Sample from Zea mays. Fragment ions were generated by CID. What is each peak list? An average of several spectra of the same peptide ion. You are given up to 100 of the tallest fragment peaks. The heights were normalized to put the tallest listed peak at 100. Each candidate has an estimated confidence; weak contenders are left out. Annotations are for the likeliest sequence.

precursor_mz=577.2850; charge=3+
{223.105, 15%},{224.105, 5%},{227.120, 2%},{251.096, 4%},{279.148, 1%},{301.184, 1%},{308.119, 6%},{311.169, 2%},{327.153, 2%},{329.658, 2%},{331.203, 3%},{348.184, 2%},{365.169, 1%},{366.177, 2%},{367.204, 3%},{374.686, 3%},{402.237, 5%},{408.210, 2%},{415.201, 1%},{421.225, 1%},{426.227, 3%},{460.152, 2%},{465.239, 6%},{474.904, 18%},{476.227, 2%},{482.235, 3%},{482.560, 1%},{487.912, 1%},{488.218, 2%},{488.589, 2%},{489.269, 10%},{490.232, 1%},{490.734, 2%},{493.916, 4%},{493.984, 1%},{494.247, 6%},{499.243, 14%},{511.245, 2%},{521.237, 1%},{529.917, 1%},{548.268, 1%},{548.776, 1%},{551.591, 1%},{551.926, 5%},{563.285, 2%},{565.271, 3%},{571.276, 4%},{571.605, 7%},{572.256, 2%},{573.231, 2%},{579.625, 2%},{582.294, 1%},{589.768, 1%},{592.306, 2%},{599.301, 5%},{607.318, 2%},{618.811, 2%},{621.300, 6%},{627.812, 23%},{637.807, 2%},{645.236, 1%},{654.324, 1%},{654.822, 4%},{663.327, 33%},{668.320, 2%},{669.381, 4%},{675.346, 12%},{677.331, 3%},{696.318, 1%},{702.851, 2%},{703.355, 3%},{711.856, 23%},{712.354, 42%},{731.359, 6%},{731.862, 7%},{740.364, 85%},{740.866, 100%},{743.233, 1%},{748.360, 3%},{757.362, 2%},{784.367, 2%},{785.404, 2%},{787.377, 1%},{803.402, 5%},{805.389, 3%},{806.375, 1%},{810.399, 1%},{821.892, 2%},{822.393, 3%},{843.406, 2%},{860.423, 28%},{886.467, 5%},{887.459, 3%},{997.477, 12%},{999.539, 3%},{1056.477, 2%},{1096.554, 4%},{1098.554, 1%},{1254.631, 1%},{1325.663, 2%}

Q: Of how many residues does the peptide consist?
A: The peptide has 17 residues.

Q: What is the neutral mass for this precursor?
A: First m/z − 1.00728, then × 3: 1728.833 Da.

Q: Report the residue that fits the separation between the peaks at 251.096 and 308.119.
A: Spacing 57.023 -> glycine (G), residue mass 57.021.

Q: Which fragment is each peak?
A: 331.203 is y3; 402.237 is y4; 489.269 is y5; 675.346 is y6; 803.402 is y7; 860.423 is y8; 997.477 is y9; 499.243 is y9++; 1096.554 is y10; 548.776 is y10++; 599.301 is y11++; 627.812 is y12++; 1325.663 is y13; 663.327 is y13++; 711.856 is y14++; 474.904 is y14+++; 740.364 is y15++; 493.916 is y15+++; 821.892 is y16++; 548.268 is y16+++; 251.096 is b2; 308.119 is b3; 329.658 is y6-NH3++; 843.406 is y8-NH3; 490.232 is y9-H2O++; 490.734 is y9-NH3++; 618.811 is y12-H2O++; 654.324 is y13-H2O++; 654.822 is y13-NH3++; 702.851 is y14-H2O++; 731.359 is y15-H2O++; 223.105 is a2; 571.276 is p-H2O+++; 571.605 is p-NH3+++; 426.227 is PAGTV internal; 563.285 is PAGTVH internal; 224.105 is a2 iso1; 494.247 is y15+++ iso1; 703.355 is y14-H2O++ iso1; 731.862 is y15-H2O++ iso1; 740.866 is y15++ iso1; 822.393 is y16++ iso1

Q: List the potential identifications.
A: SYGPAGTVHGQWSAVGR - 0.99